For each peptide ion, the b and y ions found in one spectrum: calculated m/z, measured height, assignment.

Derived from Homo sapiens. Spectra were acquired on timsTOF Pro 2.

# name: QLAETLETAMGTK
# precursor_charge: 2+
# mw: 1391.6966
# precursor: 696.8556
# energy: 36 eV
- Masse 608.3073, Int. 100 y6
- Masse 737.3498, Int. 87 y7
- Masse 850.4339, Int. 58 y8
- Masse 951.4816, Int. 69 y9
- Masse 1080.5242, Int. 47 y10
- Masse 1088.5293, Int. 34 b10
- Masse 1145.5507, Int. 96 b11
- Masse 1151.5613, Int. 58 y11
- Masse 1264.6454, Int. 25 y12

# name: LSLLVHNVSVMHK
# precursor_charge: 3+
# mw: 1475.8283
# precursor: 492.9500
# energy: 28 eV
- Masse 314.2074, Int. 58 b3
- Masse 476.2451, Int. 91 y8^2
- Masse 582.3214, Int. 79 y10^2
- Masse 601.3126, Int. 34 y5
- Masse 663.4188, Int. 49 b6
- Masse 682.3794, Int. 100 y12^2
- Masse 814.4240, Int. 32 y7

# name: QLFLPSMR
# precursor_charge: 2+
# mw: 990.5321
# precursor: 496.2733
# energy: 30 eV
- Masse 393.1915, Int. 27 y3
- Masse 490.2442, Int. 100 y4
- Masse 603.3283, Int. 49 y5
- Masse 750.3967, Int. 43 y6
- Masse 863.4808, Int. 39 y7